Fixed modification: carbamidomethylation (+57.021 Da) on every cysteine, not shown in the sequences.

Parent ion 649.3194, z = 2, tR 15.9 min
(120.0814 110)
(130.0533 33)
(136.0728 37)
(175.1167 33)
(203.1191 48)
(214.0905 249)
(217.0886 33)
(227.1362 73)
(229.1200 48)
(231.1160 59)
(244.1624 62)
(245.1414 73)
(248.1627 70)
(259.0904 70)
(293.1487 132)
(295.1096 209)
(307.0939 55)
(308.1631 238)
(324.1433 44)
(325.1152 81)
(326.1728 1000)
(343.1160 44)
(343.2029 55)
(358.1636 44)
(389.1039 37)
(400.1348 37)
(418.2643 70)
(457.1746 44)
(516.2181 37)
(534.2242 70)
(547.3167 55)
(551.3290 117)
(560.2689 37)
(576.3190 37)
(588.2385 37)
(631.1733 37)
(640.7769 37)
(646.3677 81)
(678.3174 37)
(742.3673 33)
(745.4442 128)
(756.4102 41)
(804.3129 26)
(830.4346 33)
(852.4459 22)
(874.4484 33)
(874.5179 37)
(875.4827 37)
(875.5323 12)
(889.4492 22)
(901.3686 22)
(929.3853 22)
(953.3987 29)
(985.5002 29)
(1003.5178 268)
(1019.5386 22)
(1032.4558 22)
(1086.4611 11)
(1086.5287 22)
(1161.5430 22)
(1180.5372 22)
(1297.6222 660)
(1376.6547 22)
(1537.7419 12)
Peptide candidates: {"FM[+15.9949]EEVVEAVTK": 0.99}
Molecular formula: C57H92N12O20S; Mass error: -2.2 ppm; Share of listed intensity explained: 32%; Neutral mass: 1296.624 Da; Residues the ladder does not order: F1-M2, A8-V9, T10-K11
What each peak is: y2 (248.16) | y4 (418.26) | y5 (547.32) | y6 (646.37) | y7 (745.44) | y9 (1003.52) | b2 (295.11) | b9-18 (1032.46) | p (1297.62) | immonium F (120.08)

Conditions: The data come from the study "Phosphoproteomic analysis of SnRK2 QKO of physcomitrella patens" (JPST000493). The digestion used trypsin. Which instrument? TripleTOF 5600.